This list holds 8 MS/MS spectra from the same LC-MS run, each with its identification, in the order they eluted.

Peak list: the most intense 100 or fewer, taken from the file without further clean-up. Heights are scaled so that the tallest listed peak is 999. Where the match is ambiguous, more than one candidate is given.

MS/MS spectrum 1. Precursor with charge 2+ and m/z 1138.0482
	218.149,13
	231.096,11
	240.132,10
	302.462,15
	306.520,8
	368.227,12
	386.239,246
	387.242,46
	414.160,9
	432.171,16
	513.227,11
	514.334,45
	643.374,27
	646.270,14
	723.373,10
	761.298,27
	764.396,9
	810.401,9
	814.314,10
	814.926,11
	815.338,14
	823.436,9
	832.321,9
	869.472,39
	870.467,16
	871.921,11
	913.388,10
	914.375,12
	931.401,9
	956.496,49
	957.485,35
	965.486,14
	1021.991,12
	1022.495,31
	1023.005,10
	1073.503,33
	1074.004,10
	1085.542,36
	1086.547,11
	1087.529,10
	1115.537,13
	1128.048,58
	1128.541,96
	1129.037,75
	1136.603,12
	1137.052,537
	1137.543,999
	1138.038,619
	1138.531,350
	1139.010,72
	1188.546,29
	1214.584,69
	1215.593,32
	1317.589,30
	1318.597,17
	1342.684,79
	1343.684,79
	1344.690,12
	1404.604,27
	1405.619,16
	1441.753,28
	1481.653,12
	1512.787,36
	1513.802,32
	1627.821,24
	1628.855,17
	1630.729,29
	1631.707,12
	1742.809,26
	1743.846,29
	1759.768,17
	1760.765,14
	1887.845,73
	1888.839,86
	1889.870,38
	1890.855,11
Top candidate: TENSVDDAVKEESPEEKPAAK with an M+2 precursor
Probability: 99%
Alternative assignments: none
Explained peaks: 218.149 is y2, 231.096 is b2, 240.132 is internal-PAA, 368.227 is y4-H2O, 386.239 is y4, 387.242 is y4 13C, 414.160 is b4-H2O, 432.171 is b4, 513.227 is b5-H2O, 514.334 is y5, 643.374 is y6, 646.270 is b6, 761.298 is b7, 814.314 is b8-H2O, 832.321 is b8, 869.472 is y8, 871.921 is y16²⁺, 913.388 is b9-H2O, 914.375 is b9-NH3, 931.401 is b9, 956.496 is y9, 1021.991 is y19²⁺, 1022.495 is y19²⁺ 13C, 1023.005 is y19²⁺ 13C2, 1085.542 is y10, 1086.547 is y10 13C, 1128.048 is precursor-H2O²⁺, 1128.541 is precursor-NH3²⁺, 1129.037 is precursor-NH3²⁺ 13C, 1188.546 is b11, 1214.584 is y11, 1215.593 is y11 13C, 1317.589 is b12, 1318.597 is b12 13C, 1342.684 is y12, 1343.684 is y12 13C, 1344.690 is y12 13C2, 1404.604 is b13, 1405.619 is b13 13C, 1441.753 is y13, 1512.787 is y14, 1513.802 is y14 13C, 1627.821 is y15, 1630.729 is b15, 1742.809 is y16, 1759.768 is b16, 1760.765 is b16 13C, 1887.845 is b17, 1888.839 is b17 13C

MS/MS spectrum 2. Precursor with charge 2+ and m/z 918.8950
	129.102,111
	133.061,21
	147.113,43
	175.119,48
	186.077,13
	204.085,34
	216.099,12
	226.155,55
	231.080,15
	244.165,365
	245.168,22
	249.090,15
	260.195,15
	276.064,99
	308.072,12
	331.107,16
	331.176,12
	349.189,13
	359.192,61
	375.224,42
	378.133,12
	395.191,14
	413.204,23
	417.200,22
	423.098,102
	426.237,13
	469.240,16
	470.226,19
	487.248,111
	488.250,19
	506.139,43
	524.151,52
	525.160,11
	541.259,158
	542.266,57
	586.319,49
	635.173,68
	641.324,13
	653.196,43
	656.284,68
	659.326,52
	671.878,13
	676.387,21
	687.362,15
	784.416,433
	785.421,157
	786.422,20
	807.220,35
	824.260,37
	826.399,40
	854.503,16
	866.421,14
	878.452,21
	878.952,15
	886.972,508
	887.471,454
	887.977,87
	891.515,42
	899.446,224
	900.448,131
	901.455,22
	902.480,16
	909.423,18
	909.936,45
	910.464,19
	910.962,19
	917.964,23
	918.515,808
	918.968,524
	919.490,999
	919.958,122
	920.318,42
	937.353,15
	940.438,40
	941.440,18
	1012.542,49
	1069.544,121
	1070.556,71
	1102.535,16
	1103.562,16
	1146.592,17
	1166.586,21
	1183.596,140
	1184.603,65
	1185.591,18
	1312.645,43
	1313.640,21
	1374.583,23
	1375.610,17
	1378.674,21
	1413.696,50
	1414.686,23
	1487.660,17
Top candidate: DC[Carbamidomethyl]M[Oxidation]TENGIDPTVQDPK with an M+1 precursor
Probability: 99%
Alternative assignments: none
Explained peaks: 129.102 is y1-H2O, 147.113 is y1, 226.155 is y2-H2O, 231.080 is internal-M[Oxidation]T-H2O, 244.165 is y2, 245.168 is y2 13C, 249.090 is internal-M[Oxidation]T, 276.064 is b2, 308.072 is internal-C[Carbamidomethyl]M[Oxidation], 359.192 is y3, 378.133 is internal-M[Oxidation]TE, 413.204 is internal-DPTV, 423.098 is b3, 426.237 is internal-PTVQ, 469.240 is y4-H2O, 470.226 is y4-NH3, 487.248 is y4, 488.250 is y4 13C, 506.139 is b4-H2O, 524.151 is b4, 541.259 is internal-PTVQD, 542.266 is internal-PTVQD 13C, 586.319 is y5, 635.173 is b5-H2O, 653.196 is b5, 687.362 is y6, 784.416 is y7, 785.421 is y7 13C, 786.422 is y7 13C2, 807.220 is b7-NH3, 824.260 is b7, 899.446 is y8, 900.448 is y8 13C, 901.455 is y8 13C2, 937.353 is b8, 1012.542 is y9, 1069.544 is y10, 1070.556 is y10 13C, 1166.586 is y11-NH3, 1183.596 is y11, 1184.603 is y11 13C, 1312.645 is y12, 1313.640 is y12 13C, 1413.696 is y13

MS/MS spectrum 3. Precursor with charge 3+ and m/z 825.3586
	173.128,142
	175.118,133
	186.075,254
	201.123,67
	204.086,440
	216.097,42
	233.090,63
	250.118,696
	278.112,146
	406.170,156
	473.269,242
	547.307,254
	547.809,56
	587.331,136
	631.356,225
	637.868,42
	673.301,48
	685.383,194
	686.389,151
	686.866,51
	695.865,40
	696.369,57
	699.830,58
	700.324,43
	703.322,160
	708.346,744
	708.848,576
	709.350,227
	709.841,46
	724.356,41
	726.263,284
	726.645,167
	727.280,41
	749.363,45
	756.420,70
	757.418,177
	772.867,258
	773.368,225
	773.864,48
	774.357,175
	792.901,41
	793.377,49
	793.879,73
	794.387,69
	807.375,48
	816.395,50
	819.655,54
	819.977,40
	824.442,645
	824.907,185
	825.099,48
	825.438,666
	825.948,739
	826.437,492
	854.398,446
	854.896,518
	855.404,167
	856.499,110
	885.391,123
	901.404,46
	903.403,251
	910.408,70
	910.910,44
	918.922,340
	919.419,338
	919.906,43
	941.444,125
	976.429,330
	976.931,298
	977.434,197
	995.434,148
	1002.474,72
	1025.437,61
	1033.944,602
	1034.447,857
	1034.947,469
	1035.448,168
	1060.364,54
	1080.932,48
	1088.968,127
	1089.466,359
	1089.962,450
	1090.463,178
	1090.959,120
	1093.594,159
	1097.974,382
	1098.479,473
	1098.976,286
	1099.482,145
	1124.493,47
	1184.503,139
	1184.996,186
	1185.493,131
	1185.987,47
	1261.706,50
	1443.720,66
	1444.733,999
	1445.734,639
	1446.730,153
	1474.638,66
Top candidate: NYQDDEYEPASEIESDRQQR with an M+2 precursor
Probability: 90%
Alternative assignments: none
Explained peaks: 175.118 is y1, 250.118 is a2, 278.112 is b2, 406.170 is b3, 587.331 is y4, 699.830 is y12-NH3²⁺, 708.346 is y12²⁺, 708.848 is y12²⁺ 13C, 709.350 is y12²⁺ 13C2, 772.867 is y13²⁺, 773.368 is y13²⁺ 13C, 773.864 is y13²⁺ 13C2, 854.398 is y14²⁺, 854.896 is y14²⁺ 13C, 855.404 is y14²⁺ 13C2, 901.404 is y7-NH3, 910.408 is y15-NH3²⁺, 910.910 is y15-NH3²⁺ 13C, 918.922 is y15²⁺, 919.419 is y15²⁺ 13C, 976.429 is y16²⁺, 976.931 is y16²⁺ 13C, 977.434 is y16²⁺ 13C2, 1025.437 is y17-NH3²⁺, 1033.944 is y17²⁺, 1034.447 is y17²⁺ 13C, 1034.947 is y17²⁺ 13C2, 1035.448 is y17²⁺ 13C3, 1088.968 is y18-H2O²⁺, 1089.466 is y18-NH3²⁺, 1089.962 is y18-NH3²⁺ 13C, 1090.463 is y18-NH3²⁺ 13C2, 1090.959 is y18-NH3²⁺ 13C3, 1097.974 is y18²⁺, 1098.479 is y18²⁺ 13C, 1098.976 is y18²⁺ 13C2, 1099.482 is y18²⁺ 13C3

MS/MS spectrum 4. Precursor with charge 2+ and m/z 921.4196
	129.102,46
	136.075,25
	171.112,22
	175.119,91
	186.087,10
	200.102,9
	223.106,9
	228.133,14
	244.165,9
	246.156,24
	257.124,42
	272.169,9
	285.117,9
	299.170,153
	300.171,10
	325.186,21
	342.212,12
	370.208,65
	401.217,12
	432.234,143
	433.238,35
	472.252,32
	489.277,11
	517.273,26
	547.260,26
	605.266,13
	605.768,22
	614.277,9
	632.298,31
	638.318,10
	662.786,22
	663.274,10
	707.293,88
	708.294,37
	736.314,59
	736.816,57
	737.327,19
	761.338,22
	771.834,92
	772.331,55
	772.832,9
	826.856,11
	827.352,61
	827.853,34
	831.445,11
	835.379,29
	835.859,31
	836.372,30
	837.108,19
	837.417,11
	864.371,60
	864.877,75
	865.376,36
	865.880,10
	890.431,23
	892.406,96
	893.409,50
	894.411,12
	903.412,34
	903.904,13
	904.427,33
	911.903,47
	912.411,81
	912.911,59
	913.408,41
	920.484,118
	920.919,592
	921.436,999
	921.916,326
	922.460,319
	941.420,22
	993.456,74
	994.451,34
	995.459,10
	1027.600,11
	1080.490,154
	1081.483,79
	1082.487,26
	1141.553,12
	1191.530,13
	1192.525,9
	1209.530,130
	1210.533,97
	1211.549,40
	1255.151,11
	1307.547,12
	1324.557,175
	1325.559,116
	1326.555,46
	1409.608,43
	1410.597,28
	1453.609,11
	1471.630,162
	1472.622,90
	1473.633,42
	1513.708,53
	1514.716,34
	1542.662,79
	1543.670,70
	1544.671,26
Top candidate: LGQAFDESTGKC[Carbamidomethyl]DWAR with an M+1 precursor
Probability: 99%
Alternative assignments: none
Explained peaks: 171.112 is b2, 175.119 is y1, 186.087 is internal-GQ, 200.102 is internal-QA, 246.156 is y2, 257.124 is internal-GQA, 299.170 is b3, 300.171 is b3 13C, 342.212 is a4, 370.208 is b4, 432.234 is y3, 433.238 is y3 13C, 489.277 is a5, 517.273 is b5, 547.260 is y4, 605.266 is y10²⁺, 605.768 is y10²⁺ 13C, 632.298 is b6, 662.786 is y11²⁺, 707.293 is y5, 708.294 is y5 13C, 736.314 is y12²⁺, 736.816 is y12²⁺ 13C, 761.338 is b7, 771.834 is y13²⁺, 772.331 is y13²⁺ 13C, 772.832 is y13²⁺ 13C2, 826.856 is y14-H2O²⁺, 827.352 is y14-NH3²⁺, 827.853 is y14-NH3²⁺ 13C, 835.379 is y6, 835.859 is y14²⁺, 864.371 is y15²⁺, 864.877 is y15²⁺ 13C, 865.376 is y15²⁺ 13C2, 865.880 is y15²⁺ 13C3, 892.406 is y7, 893.409 is y7 13C, 894.411 is y7 13C2, 911.903 is precursor-H2O²⁺, 912.411 is precursor-NH3²⁺, 912.911 is precursor-NH3²⁺ 13C, 913.408 is precursor-NH3²⁺ 13C2, 920.919 is precursor²⁺, 993.456 is y8, 994.451 is y8 13C, 995.459 is y8 13C2, 1080.490 is y9, 1191.530 is y10-H2O, 1192.525 is y10-H2O 13C, 1209.530 is y10, 1210.533 is y10 13C, 1307.547 is y11-NH3, 1324.557 is y11, 1325.559 is y11 13C, 1326.555 is y11 13C2, 1409.608 is b13, 1453.609 is y12-H2O, 1471.630 is y12, 1472.622 is y12 13C, 1473.633 is y12 13C2, 1542.662 is y13, 1543.670 is y13 13C, 1544.671 is y13 13C2

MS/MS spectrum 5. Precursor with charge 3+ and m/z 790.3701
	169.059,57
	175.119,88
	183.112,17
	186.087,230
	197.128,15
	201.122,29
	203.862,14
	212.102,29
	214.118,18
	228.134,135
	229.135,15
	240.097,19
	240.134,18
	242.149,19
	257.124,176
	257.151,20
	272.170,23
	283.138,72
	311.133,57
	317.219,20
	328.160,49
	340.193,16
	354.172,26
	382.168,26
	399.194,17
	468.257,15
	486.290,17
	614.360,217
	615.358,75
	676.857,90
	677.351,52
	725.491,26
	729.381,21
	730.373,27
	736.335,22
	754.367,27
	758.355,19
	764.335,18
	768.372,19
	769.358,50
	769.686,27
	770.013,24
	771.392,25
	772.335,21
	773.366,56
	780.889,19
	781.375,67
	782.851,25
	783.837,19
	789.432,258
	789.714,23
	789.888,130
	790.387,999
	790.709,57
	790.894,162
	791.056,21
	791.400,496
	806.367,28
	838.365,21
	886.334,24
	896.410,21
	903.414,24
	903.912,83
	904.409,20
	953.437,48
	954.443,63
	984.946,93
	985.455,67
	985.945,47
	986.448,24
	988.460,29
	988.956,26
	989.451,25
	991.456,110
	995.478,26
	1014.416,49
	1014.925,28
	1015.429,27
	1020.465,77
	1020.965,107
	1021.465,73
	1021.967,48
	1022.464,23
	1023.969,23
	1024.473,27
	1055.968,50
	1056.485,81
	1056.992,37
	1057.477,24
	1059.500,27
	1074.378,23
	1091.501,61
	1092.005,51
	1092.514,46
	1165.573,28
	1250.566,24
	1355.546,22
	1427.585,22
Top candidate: ANAAAYLQHLC[Carbamidomethyl]YM[Oxidation]DDPNKQK with an M+2 precursor
Probability: 90%
Alternative assignments: none
Explained peaks: 169.059 is b2-NH3, 186.087 is b2, 212.102 is internal-PN, 214.118 is internal-AAA, 240.097 is b3-NH3, 242.149 is internal-LQ, 257.124 is b3, 311.133 is b4-NH3, 328.160 is b4, 382.168 is b5-NH3, 399.194 is b5, 468.257 is internal-PNKQ, 614.360 is y5, 615.358 is y5 13C, 729.381 is y6, 782.851 is y12²⁺, 838.365 is y13-NH3²⁺, 903.414 is y14²⁺, 903.912 is y14²⁺ 13C, 904.409 is y14²⁺ 13C2, 984.946 is y15²⁺, 985.455 is y15²⁺ 13C, 988.460 is y16-CH4SO²⁺, 988.956 is y16-CH4SO²⁺ 13C, 989.451 is y16-CH4SO²⁺ 13C2, 991.456 is y8, 1020.465 is y16²⁺, 1020.965 is y16²⁺ 13C, 1021.465 is y16²⁺ 13C2, 1021.967 is y16²⁺ 13C3, 1059.500 is y18-CH4SO²⁺, 1091.501 is y18²⁺, 1092.005 is y18²⁺ 13C, 1092.514 is y18²⁺ 13C2

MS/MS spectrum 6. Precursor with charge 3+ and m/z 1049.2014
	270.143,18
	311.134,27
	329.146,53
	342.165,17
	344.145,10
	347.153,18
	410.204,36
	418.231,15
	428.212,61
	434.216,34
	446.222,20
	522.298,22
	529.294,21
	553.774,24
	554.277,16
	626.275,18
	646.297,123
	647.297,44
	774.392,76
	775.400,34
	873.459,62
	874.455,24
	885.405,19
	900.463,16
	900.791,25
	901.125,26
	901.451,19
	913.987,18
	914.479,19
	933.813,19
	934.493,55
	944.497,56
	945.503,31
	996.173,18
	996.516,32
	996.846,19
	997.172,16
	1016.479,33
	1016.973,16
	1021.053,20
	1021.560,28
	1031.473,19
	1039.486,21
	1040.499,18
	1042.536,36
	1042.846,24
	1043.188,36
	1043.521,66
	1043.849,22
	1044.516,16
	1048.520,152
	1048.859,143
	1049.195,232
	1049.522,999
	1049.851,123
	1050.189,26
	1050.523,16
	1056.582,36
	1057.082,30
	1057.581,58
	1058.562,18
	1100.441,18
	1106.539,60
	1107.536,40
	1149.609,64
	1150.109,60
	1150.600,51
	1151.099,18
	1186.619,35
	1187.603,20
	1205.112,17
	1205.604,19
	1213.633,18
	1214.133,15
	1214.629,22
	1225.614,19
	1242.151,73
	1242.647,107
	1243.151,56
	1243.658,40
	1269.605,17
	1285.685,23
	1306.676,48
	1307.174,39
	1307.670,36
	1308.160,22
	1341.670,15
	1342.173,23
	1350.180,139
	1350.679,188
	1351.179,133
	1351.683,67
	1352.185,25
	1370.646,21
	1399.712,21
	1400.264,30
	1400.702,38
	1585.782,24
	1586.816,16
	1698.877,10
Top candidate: SASTVSEGQGEATLKLNADVELAVKPDC[Carbamidomethyl]VR with an M+1 precursor
Probability: 99%
Alternative assignments: none
Explained peaks: 329.146 is b4-H2O, 344.145 is internal-DVE, 347.153 is b4, 418.231 is a5, 428.212 is b5-H2O, 434.216 is y3, 446.222 is b5, 529.294 is y9²⁺, 646.297 is y5, 647.297 is y5 13C, 774.392 is y6, 775.400 is y6 13C, 873.459 is y7, 874.455 is y7 13C, 913.987 is y16²⁺, 944.497 is y8, 945.503 is y8 13C, 996.173 is y28³⁺, 996.516 is y28³⁺ 13C, 996.846 is y28³⁺ 13C2, 997.172 is y28³⁺ 13C3, 1021.053 is y18²⁺, 1021.560 is y18²⁺ 13C, 1042.846 is precursor-H2O³⁺, 1043.188 is precursor-H2O³⁺ 13C, 1043.521 is precursor-H2O³⁺ 13C2, 1043.849 is precursor-H2O³⁺ 13C3, 1048.859 is precursor³⁺, 1049.195 is precursor³⁺ 13C, 1056.582 is y19²⁺, 1057.082 is y19²⁺ 13C, 1057.581 is y9, 1149.609 is y21²⁺, 1150.109 is y21²⁺ 13C, 1186.619 is y10, 1205.112 is y22-NH3²⁺, 1205.604 is y22-NH3²⁺ 13C, 1213.633 is y22²⁺, 1214.133 is y22²⁺ 13C, 1214.629 is y22²⁺ 13C2, 1242.151 is y23²⁺, 1242.647 is y23²⁺ 13C, 1243.151 is y23²⁺ 13C2, 1243.658 is y23²⁺ 13C3, 1285.685 is y11, 1306.676 is y24²⁺, 1307.174 is y24²⁺ 13C, 1307.670 is y24²⁺ 13C2, 1341.670 is y25-NH3²⁺, 1342.173 is y25-NH3²⁺ 13C, 1350.180 is y25²⁺, 1350.679 is y25²⁺ 13C, 1351.179 is y25²⁺ 13C2, 1351.683 is y25²⁺ 13C3, 1399.712 is y26²⁺, 1400.702 is y12, 1585.782 is y14, 1698.877 is y15

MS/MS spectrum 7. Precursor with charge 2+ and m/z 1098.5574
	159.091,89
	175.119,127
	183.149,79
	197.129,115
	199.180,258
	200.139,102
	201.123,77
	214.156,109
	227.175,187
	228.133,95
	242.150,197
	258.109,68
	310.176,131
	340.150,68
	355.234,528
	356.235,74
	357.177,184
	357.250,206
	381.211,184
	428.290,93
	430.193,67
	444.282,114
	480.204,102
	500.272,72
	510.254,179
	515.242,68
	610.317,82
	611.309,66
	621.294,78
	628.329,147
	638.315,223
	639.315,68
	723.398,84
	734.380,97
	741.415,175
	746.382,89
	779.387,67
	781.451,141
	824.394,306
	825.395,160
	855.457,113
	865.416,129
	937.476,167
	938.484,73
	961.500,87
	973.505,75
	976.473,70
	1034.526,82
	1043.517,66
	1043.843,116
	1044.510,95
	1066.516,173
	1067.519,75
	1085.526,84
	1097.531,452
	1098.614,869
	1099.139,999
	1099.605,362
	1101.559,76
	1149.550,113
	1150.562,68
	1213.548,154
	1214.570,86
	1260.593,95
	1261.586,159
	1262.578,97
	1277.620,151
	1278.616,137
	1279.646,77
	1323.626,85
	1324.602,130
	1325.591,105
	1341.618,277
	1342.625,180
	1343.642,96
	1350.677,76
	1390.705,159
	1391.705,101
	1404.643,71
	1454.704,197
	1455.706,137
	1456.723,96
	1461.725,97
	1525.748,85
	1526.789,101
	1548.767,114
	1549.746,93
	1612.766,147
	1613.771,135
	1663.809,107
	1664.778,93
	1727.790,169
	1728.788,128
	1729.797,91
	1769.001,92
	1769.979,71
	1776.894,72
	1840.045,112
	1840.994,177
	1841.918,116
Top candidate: LIQLDSAIQM[Oxidation]ELWQEAYK with an M+1 precursor
Probability: 99%
Alternative assignments: none
Explained peaks: 159.091 is immonium W, 199.180 is a2, 227.175 is b2, 310.176 is y2, 355.234 is b3, 356.235 is b3 13C, 357.177 is internal-QLD, 381.211 is y3, 510.254 is y4, 621.294 is y5-NH3, 638.315 is y5, 639.315 is y5 13C, 723.398 is b7-H2O, 741.415 is b7, 824.394 is y6, 825.395 is y6 13C, 937.476 is y7, 938.484 is y7 13C, 1066.516 is y8, 1067.519 is y8 13C, 1149.550 is y9-CH4SO, 1150.562 is y9-CH4SO 13C, 1213.548 is y9, 1277.620 is y10-CH4SO, 1278.616 is y10-CH4SO 13C, 1324.602 is y10-NH3, 1341.618 is y10, 1342.625 is y10 13C, 1390.705 is y11-CH4SO, 1391.705 is y11-CH4SO 13C, 1454.704 is y11, 1455.706 is y11 13C, 1525.748 is y12, 1548.767 is y13-CH4SO, 1612.766 is y13, 1613.771 is y13 13C, 1727.790 is y14, 1728.788 is y14 13C, 1729.797 is y14 13C2

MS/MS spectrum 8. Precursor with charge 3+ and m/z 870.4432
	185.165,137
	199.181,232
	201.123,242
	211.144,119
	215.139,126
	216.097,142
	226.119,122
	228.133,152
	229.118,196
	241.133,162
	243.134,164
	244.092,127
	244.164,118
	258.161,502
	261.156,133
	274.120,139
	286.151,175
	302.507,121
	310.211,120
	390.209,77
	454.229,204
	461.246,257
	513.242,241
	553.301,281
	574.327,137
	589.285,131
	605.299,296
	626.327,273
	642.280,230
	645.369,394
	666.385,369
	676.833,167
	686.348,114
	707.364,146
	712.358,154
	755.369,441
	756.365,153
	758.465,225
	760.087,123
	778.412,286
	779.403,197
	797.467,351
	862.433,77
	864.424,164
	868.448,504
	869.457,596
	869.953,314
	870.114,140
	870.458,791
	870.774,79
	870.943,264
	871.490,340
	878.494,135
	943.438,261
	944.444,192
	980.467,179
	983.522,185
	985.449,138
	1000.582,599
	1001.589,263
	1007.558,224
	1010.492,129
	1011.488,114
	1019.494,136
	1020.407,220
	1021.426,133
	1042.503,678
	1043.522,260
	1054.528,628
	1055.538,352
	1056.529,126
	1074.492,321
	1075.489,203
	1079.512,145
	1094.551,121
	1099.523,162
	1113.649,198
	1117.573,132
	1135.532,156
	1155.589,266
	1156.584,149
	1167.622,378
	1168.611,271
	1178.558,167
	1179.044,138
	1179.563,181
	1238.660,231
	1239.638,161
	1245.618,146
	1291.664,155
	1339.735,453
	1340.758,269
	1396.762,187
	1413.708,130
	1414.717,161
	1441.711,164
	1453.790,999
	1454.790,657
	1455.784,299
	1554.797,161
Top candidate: KDEVEIDNVINTALWLLEHNDK with an M+1 precursor
Probability: 90%
Alternative assignments: KDEVEIDNVIN[Deamidated]TALWLLEHNDK (5%)
Explained peaks, taking the likeliest candidate: 226.119 is b2-H2O, 454.229 is b4-H2O, 513.242 is y4, 642.280 is y5, 676.833 is b12-H2O²⁺, 712.358 is b13-H2O²⁺, 755.369 is y6, 862.433 is b15-NH3²⁺, 864.424 is precursor-NH3³⁺, 868.448 is y7, 869.457 is y7 13C, 870.114 is precursor³⁺, 943.438 is b8, 944.444 is b8 13C, 1042.503 is b9, 1054.528 is y8, 1055.538 is y8 13C, 1155.589 is b10, 1156.584 is b10 13C, 1167.622 is y9, 1238.660 is y10, 1441.711 is b13, 1554.797 is b14

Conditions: Species sampled: Nasonia vitripennis. Tissues crushed in liquid nitrogen, lysed in PBS with 0.1% SDS and protease inhibitors; 15 µg short-run SDS-PAGE, single band in-gel reduced, alkylated, trypsin-digested; label-free nanoLC-MS/MS on Q Exactive HF. The enzyme used for digestion was trypsin. Acquisition instrument: Q Exactive HF.